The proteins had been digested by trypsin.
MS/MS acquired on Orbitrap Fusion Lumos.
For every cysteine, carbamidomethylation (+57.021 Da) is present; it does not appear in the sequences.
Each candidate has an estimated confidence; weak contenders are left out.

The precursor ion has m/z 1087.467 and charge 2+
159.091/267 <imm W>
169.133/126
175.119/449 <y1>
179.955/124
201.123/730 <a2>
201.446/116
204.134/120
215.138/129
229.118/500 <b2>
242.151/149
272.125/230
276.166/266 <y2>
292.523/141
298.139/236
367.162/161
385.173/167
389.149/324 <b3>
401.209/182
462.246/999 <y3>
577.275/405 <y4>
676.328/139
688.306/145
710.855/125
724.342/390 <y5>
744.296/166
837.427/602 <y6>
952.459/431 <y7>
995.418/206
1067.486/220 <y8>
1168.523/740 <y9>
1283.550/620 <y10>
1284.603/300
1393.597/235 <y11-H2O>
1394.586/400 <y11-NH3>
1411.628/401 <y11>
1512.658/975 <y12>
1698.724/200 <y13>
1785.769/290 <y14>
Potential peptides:
1. DLCSWTQDTDDIFDWTR (99%)
Chemical formula: C94H132N24O34S
Explained intensity: 76%
Bond coverage: 15 of 16